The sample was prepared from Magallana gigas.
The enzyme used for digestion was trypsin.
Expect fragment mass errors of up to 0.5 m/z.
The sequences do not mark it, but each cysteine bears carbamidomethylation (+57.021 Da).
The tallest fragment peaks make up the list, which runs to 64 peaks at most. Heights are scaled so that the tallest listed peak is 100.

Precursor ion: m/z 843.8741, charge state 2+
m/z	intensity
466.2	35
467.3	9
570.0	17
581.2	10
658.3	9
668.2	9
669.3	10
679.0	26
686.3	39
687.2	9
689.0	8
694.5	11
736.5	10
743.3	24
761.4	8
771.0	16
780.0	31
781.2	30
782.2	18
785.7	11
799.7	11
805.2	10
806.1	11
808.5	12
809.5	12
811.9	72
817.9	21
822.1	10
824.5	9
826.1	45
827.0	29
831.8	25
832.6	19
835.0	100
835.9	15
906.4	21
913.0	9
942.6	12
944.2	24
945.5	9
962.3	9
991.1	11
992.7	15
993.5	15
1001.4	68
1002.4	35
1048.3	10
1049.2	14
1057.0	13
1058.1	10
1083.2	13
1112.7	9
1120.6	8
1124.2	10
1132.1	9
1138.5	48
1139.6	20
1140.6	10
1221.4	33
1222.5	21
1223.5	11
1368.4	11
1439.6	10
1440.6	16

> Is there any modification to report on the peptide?
The answer is no.

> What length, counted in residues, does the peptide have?
16 amino acid residues.

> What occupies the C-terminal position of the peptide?
Lysine, K.

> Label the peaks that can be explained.
m/z 466.2: y4
m/z 581.2: y5 +D
m/z 694.5: y6 +L
m/z 1001.4: y9 +GYS
m/z 1138.5: y10 +H
m/z 570.0: y10^2
m/z 679.0: y12^2 +SM
m/z 736.5: y13^2 +D
m/z 780.0: y14^2 +S
m/z 686.3: b7
m/z 743.3: b8 +G
m/z 906.4: b9 +Y
m/z 1221.4: b12 +SLD
m/z 1368.4: b13 +F
m/z 1439.6: b14 +A
m/z 668.2: b7-H2O
m/z 658.3: a7
m/z 835.0: precursor-H2O^2
m/z 467.3: y4 13C
m/z 687.2: b7 13C
m/z 1002.4: y9 13C
m/z 1139.6: y10 13C
m/z 1222.5: b12 13C

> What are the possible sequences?
GASDSMHGYSLDFATK
Certainty: 0.99
Other candidates: none

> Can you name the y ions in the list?
y4, y5, y6, y9, y10, y12, y13 and y14.

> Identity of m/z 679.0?
At m/z 679.0 the ion is y12^2, which denotes the last 12 residues (SMHGYSLDFATK), charge 2+.